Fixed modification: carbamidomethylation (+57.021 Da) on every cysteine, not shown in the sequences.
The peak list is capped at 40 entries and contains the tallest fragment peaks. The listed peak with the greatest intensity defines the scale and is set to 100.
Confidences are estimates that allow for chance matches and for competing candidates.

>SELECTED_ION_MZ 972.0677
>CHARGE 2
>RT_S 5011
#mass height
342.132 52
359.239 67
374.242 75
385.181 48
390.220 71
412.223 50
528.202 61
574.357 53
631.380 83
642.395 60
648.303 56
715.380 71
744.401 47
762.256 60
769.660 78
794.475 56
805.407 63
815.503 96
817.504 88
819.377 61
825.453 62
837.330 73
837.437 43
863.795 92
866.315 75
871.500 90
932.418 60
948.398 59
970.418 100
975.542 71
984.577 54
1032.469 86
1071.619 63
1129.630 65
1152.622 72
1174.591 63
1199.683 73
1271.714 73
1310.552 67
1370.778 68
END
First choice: ALILYVAAGSLQEALAALR
Confidence: probable
Other possibilities: -
PTMs: none
Calculated mass: 1942.1251 Da
Bonds covered: 7 of 18
Neutral mass: 1942.121 Da
Fragment matches: 359.239 y3; 574.357 b5; 815.503 b8; 871.500 y8; 984.577 y9; 1071.619 y10; 1199.683 y12

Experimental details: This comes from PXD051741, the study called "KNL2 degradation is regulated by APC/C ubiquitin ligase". Material from Arabidopsis thaliana was analysed. Conditions of this sample: extract: IgG bead affinity purification, in-gel tryptic digest. Cleaved with trypsin. Data were collected on maXis.